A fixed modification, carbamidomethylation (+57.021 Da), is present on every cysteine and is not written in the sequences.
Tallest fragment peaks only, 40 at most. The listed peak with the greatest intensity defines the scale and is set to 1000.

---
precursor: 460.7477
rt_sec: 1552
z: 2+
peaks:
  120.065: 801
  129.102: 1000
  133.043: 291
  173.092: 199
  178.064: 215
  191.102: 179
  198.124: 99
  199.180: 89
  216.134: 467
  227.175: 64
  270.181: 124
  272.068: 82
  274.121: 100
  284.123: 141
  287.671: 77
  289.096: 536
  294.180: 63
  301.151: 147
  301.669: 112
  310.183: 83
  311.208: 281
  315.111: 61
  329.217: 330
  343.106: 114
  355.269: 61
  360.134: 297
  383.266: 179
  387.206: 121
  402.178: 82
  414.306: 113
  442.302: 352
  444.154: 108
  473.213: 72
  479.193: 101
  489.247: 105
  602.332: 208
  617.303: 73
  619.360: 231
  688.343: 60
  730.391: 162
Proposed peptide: SKLICQAT
Probability: 99%
Elemental formula: C38H69N11O13S; Error: +1.2 ppm; Bonds covered: 6 of 7; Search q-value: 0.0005; Neutral mass: 919.481 Da; Specificity: one end was not made by the enzyme; Order not fixed by the main ion series: S1-K2
Fragment matches:
120.065  y1
133.043  imm C(cam)
173.092  y2-H2O
191.102  y2
198.124  b2-H2O
199.180  int. LI-CO
216.134  b2
227.175  int. LI
274.121  int. IC
289.096  int. CQ
301.151  y3-H2O
301.669  b5²⁺
311.208  b3-H2O
329.217  b3
355.269  int. KLI
360.134  int. CQA
387.206  int. LIC
402.178  int. ICQ
414.306  a4
442.302  b4
479.193  y4
602.332  b5
730.391  b6

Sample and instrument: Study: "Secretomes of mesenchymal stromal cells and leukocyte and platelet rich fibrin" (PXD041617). Sample source (organism): Homo sapiens. Sample conditions: material: L-PRF conditioned medium; extract: conditioned medium, 3 kDa ultrafiltration. Digestion of the proteins employed trypsin. Measured on LTQ Orbitrap Elite (HCD).